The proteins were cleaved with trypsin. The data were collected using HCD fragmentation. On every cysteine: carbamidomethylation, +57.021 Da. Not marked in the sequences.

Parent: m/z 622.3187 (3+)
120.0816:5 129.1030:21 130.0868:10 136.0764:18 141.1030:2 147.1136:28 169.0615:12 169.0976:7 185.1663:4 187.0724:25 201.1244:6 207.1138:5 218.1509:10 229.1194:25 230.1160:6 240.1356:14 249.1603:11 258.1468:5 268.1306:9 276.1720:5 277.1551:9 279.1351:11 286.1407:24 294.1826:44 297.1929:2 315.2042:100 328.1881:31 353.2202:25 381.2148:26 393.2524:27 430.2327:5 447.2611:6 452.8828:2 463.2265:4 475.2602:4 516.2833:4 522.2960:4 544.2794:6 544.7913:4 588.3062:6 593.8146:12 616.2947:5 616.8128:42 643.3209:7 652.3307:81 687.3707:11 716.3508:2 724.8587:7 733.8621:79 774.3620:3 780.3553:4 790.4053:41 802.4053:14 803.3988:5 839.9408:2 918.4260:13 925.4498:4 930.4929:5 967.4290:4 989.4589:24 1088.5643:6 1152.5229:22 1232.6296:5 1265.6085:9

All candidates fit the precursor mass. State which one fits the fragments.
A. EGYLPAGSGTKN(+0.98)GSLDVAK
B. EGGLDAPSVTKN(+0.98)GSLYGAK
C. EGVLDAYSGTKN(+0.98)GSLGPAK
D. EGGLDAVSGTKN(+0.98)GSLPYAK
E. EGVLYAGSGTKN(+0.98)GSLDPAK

Best fit: E

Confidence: 99%
Peak labels: 147.1136 y1 | 218.1509 y2 | 315.2042 y3 | 430.2327 y4 | 687.3707 y7 | 802.4053 y8 | 930.4929 y9 | 1088.5643 y11 | 544.7913 y11^2 | 588.3062 y12^2 | 616.8128 y13^2 | 652.3307 y14^2 | 733.8621 y15^2 | 790.4053 y16^2 | 839.9408 y17^2 | 187.0724 b2 | 286.1407 b3 | 129.1030 y1-H2O | 130.0868 y1-NH3 | 201.1244 y2-NH3 | 297.1929 y3-H2O | 643.3209 y14-H2O^2 | 724.8587 y15-H2O^2 | 169.0615 b2-H2O | 268.1306 b3-H2O | 381.2148 b4-H2O | 544.2794 b5-H2O | 258.1468 a3 | 141.1030 PA-CO internal | 169.0976 PA internal | 229.1194 LD internal | 249.1603 LY-CO internal | 277.1551 LY internal | 447.2611 VLYA internal | 136.0764 imm Y